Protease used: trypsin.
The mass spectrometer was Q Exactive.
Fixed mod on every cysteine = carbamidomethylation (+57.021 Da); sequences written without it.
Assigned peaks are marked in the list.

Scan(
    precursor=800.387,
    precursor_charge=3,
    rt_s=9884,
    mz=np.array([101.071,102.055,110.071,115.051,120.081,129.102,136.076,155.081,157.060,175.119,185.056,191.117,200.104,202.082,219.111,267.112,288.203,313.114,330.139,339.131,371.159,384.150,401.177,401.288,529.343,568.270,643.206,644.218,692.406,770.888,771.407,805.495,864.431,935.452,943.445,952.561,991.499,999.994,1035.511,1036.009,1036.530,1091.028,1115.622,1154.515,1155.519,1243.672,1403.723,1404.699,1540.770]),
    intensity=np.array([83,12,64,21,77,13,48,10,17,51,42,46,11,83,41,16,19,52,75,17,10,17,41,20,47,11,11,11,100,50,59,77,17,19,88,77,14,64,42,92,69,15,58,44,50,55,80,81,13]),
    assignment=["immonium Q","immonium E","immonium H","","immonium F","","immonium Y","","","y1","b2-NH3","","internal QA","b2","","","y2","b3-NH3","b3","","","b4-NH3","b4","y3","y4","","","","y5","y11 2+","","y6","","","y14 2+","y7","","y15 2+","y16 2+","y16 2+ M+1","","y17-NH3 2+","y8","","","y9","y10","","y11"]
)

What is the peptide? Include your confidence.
{"SNQALSEEHCQYFLYQILR": "secure"}

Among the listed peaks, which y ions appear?
y1, y2, y3, y4, y5, y6, y7, y8, y9, y10, y11, y14, y15 and y16.

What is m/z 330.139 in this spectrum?
The ion observed at m/z 330.139 is b3. It represents the first 3 residues (SNQ), charge 1+.

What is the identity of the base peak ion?
Ion y5 is the peak at m/z 692.406: the last 5 residues (YQILR), charge 1+.